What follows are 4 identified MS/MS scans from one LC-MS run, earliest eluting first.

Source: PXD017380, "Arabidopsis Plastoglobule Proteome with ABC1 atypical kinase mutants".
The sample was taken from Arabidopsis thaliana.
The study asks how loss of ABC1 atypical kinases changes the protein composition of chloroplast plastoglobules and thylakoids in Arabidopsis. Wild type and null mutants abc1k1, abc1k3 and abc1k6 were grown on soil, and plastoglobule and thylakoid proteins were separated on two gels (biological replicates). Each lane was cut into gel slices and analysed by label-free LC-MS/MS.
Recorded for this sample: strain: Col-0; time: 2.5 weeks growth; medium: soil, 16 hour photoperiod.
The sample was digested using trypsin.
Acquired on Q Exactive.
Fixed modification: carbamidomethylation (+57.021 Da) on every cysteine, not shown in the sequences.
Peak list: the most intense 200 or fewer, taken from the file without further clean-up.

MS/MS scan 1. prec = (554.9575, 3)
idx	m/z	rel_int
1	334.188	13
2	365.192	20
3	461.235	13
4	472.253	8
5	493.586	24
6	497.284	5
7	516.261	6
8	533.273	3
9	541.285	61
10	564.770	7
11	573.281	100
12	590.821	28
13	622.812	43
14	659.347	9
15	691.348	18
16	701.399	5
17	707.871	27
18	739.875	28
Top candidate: AIPHVPGFDGRPM(+15.99)PR
Confidence: good
Elemental formula: C74H115N23O19S
Calculated mass: 1661.8460 Da
Observed mass: 1661.851 Da
Fragment ions: 516.261 = y4; 365.192 = y6 2+; 573.281 = y10 2+; 622.812 = y11 2+; 691.348 = y12 2+; 461.235 = y12 3+; 739.875 = y13 2+; 493.586 = y13 3+; 541.285 = y10-CH4SO 2+; 564.770 = y10-NH3 2+; 659.347 = y12-CH4SO 2+; 707.871 = y13-CH4SO 2+; 334.188 = int. PHV

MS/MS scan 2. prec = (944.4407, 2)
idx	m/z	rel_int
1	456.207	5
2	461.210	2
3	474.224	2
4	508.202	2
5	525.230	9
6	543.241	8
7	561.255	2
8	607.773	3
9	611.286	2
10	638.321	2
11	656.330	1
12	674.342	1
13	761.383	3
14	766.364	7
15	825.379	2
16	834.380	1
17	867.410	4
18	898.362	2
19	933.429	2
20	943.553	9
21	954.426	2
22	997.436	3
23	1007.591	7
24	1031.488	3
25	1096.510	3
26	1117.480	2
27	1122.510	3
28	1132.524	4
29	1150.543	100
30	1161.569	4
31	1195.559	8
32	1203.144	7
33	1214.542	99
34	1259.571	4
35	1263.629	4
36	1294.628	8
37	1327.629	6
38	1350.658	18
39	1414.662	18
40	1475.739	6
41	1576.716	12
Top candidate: SADSLSIPYESM(+15.99)LSSER
Confidence: good
Elemental formula: C78H126N20O32S
Calculated mass: 1886.8568 Da
Observed mass: 1886.867 Da
Fragment ions: 825.379 = y7; 954.426 = y8; 1117.480 = y9; 1214.542 = y10; 607.773 = y10 2+; 1327.629 = y11; 1414.662 = y12; 474.224 = b5; 561.255 = b6; 674.342 = b7; 1150.543 = b11; 461.210 = y4-NH3; 761.383 = y7-CH4SO; 1263.629 = y11-CH4SO; 1350.658 = y12-CH4SO; 456.207 = b5-H2O; 543.241 = b6-H2O; 656.330 = b7-H2O; 1132.524 = b11-H2O

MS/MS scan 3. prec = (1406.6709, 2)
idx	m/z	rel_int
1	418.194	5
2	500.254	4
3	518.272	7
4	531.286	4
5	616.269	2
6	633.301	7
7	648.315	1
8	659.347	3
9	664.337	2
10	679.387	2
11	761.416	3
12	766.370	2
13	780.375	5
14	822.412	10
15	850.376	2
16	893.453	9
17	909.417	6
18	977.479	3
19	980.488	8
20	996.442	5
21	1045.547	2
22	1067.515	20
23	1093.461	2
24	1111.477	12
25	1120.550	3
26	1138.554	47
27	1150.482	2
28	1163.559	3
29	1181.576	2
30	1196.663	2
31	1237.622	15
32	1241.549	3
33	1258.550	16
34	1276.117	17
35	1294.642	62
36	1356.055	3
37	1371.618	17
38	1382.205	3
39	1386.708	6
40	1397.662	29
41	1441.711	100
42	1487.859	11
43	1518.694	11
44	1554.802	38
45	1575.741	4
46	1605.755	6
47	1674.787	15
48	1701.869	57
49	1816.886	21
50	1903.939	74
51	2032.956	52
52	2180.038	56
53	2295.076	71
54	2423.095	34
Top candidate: FNKQDFESDFIFGVASSAYQIEGGR
Confidence: firm
Elemental formula: C127H182N32O41
Calculated mass: 2811.3140 Da
Observed mass: 2811.327 Da
Fragment ions: 531.286 = y5; 659.347 = y6; 822.412 = y7; 893.453 = y8; 980.488 = y9; 1067.515 = y10; 1138.554 = y11; 1237.622 = y12; 1294.642 = y13; 1441.711 = y14; 1554.802 = y15; 1701.869 = y16; 1816.886 = y17; 1903.939 = y18; 2032.956 = y19; 2180.038 = y20; 2295.076 = y21; 2423.095 = y22; 1276.117 = y23 2+; 518.272 = b4; 633.301 = b5; 780.375 = b6; 909.417 = b7; 996.442 = b8; 1111.477 = b9; 1258.550 = b10; 1371.618 = b11; 1518.694 = b12; 1575.741 = b13; 1674.787 = b14; 1120.550 = y11-H2O; 500.254 = b4-H2O; 616.269 = b5-NH3; 1093.461 = b9-H2O; 1397.662 = precursor-H2O 2+

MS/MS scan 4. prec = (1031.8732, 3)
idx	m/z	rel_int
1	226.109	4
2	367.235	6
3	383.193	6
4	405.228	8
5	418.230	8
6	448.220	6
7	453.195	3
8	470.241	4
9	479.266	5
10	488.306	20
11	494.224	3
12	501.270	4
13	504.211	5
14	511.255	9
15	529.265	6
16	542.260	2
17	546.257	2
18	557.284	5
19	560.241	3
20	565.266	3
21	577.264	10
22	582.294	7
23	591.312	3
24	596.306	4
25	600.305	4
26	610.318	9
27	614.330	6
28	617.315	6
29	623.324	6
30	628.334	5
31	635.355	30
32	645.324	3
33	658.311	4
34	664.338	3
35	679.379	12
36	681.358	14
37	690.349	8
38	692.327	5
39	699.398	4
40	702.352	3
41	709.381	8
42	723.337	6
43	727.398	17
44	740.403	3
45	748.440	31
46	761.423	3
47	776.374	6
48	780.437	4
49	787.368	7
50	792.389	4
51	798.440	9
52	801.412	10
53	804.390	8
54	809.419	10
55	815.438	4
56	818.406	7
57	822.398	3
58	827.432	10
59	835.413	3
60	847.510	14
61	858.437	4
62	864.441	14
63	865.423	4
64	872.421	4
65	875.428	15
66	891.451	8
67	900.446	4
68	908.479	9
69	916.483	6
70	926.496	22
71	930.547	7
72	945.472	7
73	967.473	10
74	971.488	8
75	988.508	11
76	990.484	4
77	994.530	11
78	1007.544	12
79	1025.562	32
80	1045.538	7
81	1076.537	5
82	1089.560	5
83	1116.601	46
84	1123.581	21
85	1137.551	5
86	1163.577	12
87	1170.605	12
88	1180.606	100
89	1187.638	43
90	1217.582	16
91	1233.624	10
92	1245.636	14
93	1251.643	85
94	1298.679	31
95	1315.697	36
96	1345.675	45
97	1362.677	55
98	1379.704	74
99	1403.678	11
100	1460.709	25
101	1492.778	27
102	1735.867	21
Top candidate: VVSVGDGIAQVYGLNEIQAGEM(+15.99)VLFANGVK
Confidence: firm
Elemental formula: C137H221N35O44S
Calculated mass: 3092.5852 Da
Observed mass: 3092.598 Da
Fragment ions: 635.355 = y6; 748.440 = y7; 847.510 = y8; 994.530 = y9; 1123.581 = y10; 1180.606 = y11; 1251.643 = y12; 1379.704 = y13; 690.349 = y13 2+; 1492.778 = y14; 1735.867 = y16; 557.284 = b6; 727.398 = b8; 798.440 = b9; 926.496 = b10; 1025.562 = b11; 1245.636 = b13; 930.547 = y9-CH4SO; 1116.601 = y11-CH4SO; 1163.577 = y11-NH3; 582.294 = y11-NH3 2+; 1187.638 = y12-CH4SO; 1233.624 = y12-H2O; 617.315 = y12-H2O 2+; 1315.697 = y13-CH4SO; 1362.677 = y13-NH3; 681.358 = y13-H2O 2+; 916.483 = y17-NH3 2+; 367.235 = b4-H2O; 596.306 = b7-H2O; 709.381 = b8-H2O; 780.437 = b9-H2O; 908.479 = b10-H2O; 1007.544 = b11-H2O; 1170.605 = b12-H2O; 448.220 = int. QVYG